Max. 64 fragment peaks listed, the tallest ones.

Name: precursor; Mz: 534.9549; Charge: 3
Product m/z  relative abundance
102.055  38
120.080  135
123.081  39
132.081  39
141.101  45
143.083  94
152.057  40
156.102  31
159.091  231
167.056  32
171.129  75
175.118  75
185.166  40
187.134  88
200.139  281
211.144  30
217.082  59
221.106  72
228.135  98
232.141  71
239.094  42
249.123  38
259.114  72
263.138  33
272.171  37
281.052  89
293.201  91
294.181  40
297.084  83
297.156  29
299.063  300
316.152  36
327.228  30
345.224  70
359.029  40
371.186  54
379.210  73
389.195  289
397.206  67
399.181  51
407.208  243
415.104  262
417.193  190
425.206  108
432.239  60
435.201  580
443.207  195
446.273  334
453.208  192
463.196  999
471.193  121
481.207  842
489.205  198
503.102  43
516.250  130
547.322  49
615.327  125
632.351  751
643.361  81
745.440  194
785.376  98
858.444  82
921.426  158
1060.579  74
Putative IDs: {"NITDVDSLIWTIGR": "near certain"}
Precursor mass error: +1.0 ppm | Intensity explained: 25% | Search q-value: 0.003
Marked peaks: 159.091 imm W; 175.118 y(1); 200.139 a(2); 228.135 b(2); 232.141 y(2); 316.152 TDV internal; 345.224 y(3); 446.273 y(4); 615.327 y(5)-NH3; 632.351 y(5); 745.440 y(6); 1060.579 y(9)

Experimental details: Digestion: trypsin.